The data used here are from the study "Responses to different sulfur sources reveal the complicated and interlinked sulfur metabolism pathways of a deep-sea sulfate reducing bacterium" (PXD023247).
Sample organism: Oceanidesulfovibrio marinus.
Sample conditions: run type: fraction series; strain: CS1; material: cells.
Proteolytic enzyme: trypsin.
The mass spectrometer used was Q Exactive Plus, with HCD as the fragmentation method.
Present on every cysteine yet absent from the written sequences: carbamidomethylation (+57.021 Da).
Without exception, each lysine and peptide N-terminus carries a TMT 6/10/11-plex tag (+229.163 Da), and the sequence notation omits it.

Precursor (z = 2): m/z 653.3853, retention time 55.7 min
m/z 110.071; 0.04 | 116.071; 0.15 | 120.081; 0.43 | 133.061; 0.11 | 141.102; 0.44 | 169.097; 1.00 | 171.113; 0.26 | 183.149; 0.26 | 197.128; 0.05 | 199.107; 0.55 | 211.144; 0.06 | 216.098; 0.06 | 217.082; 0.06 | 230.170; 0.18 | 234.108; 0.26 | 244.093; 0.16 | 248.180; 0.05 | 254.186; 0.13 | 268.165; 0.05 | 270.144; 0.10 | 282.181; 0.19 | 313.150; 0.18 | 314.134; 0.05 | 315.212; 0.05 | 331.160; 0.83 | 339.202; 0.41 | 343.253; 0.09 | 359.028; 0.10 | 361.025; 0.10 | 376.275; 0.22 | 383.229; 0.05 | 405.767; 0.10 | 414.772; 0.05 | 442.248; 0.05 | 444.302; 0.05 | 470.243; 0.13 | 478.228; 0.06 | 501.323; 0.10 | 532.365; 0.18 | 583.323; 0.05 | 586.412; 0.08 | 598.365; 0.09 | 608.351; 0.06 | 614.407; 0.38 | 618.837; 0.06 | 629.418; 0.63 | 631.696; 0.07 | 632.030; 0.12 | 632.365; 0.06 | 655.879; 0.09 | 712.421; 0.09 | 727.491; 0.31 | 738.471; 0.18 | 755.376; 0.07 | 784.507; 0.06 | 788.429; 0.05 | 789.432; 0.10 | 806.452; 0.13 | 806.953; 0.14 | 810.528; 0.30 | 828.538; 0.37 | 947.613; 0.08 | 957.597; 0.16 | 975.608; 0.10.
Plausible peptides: {"ITGLITFPTN": 0.99}
Mods: only the fixed ones; Precursor error: +1.3 ppm; Share of listed intensity explained: 38%; Bond coverage: 9 of 9; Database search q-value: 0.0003; Termini: one end was not made by the enzyme; Order taken from the database: none
Explained peaks: 120.081 immonium F; 133.061 y1; 216.098 y2-H2O; 217.082 y2-NH3; 230.170 tag ion; 234.108 y2; 313.150 y3-H2O; 314.134 y3-NH3; 331.160 y3; 343.253 b1; 444.302 b2; 478.228 y4; 501.323 b3; 586.412 a4; 614.407 b4; 727.491 b5; 810.528 b6-H2O; 828.538 b6; 947.613 a7; 957.597 b7-H2O; 975.608 b7